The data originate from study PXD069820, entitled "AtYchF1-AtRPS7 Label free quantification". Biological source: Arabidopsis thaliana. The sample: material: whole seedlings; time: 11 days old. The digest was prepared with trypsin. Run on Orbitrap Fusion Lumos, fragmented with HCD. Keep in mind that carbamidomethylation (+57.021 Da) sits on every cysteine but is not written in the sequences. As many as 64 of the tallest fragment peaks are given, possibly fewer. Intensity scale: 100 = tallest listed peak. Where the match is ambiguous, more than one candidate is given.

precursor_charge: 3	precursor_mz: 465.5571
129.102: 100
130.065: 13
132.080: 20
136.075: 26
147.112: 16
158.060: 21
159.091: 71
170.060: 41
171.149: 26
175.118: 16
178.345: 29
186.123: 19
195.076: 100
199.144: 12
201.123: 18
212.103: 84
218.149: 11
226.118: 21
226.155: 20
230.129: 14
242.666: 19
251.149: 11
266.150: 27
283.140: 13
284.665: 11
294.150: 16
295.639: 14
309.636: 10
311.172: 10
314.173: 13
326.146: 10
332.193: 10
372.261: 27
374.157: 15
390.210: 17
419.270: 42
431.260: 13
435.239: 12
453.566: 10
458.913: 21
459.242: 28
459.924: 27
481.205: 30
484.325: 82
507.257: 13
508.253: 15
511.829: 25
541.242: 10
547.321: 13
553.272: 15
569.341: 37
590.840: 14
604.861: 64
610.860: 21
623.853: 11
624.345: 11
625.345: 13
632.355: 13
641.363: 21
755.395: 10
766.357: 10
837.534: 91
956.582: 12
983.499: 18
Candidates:
#1 HLDDHEVDISSK [90%]
PTMs: none | Cleavages seen: 5 of 11 | Precursor neutral mass: 1393.649 Da
Fragment matches: 129.102 is y1-H2O+ | 147.112 is y1+ | 251.149 is b2+ | 309.636 is b5++ | 374.157 is b6++ | 481.205 is b4+